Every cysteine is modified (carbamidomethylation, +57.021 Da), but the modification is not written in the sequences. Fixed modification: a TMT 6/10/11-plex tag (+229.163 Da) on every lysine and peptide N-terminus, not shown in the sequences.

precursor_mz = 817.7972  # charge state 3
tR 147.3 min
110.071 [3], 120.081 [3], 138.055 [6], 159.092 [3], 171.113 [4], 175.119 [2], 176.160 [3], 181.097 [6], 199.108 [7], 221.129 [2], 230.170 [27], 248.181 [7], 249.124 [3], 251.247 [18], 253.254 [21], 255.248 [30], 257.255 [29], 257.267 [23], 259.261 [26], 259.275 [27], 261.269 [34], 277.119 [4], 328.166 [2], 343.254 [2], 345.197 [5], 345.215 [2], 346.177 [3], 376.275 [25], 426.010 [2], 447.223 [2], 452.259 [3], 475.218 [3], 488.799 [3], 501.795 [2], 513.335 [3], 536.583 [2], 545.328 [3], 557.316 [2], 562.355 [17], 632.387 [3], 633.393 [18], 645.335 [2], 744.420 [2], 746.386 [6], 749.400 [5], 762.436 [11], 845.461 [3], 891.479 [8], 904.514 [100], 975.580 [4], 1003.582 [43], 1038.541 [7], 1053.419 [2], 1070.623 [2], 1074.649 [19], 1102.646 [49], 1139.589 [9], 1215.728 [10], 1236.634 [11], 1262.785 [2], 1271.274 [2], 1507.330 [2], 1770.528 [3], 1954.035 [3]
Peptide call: DKSDVVIPTFEEAWK (prob. 99%)
Modified residues: only the fixed ones
Elemental formula: C105[13C]12H182N21[15N]3O32
Calculated mass: 2450.3666 Da
Error: +1.3 ppm
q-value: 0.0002
Neutral mass: 2450.370 Da
Peak identities: 376.275 y1 +K; 562.355 y2 +W; 633.393 y3 +A; 762.436 y4 +E; 891.479 y5 +E; 1038.541 y6 +F; 1139.589 y7 +T; 1236.634 y8 +P; 345.197 b1 +D; 904.514 b4 +KSD; 1003.582 b5 +V; 1102.646 b6 +V; 1215.728 b7 +I; 845.461 b11^2+; 545.328 y2-NH3; 744.420 y4-H2O; 1074.649 a6; 171.113 int. PT-CO; 181.097 int. PT-H2O; 199.108 int. PT; 221.129 int. TF-CO; 249.124 int. TF; 277.119 int. FE; 328.166 int. PTF-H2O; 346.177 int. PTF; 475.218 int. PTFE; 120.081 imm. F; 159.092 imm. W; 230.170 intact tag

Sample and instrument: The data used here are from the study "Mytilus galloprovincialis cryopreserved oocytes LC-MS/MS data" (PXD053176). The biological source of the sample is Mytilus galloprovincialis. Recorded for this sample: material: oocytes; multiplexed conditions: seawater control, DMSO 1.5 M, ethylene glycol 1.5 M, each cryoprotectant with flash freezing or monitored slow freezing; fraction: 6. The digest was prepared with trypsin. The measurements were made on LTQ Orbitrap Elite.